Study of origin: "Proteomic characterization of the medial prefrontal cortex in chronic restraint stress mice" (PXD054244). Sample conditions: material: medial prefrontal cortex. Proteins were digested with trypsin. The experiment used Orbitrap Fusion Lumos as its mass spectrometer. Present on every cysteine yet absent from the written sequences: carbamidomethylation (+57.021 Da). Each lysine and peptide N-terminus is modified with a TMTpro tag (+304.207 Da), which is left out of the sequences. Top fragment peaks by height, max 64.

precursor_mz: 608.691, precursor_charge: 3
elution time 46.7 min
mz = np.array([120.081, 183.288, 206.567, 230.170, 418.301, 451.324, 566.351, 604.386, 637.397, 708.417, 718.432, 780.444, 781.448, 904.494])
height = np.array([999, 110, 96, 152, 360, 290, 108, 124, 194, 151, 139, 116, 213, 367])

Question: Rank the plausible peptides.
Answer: LWNEGVLAADK (prob. 99%)

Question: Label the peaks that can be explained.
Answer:
ion	m/z
b1	418.301
y1	451.324
y2	566.351
b2	604.386
y3	637.397
y4	708.417
b3	718.432
b5	904.494

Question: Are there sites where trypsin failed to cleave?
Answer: Missed cleavages: none.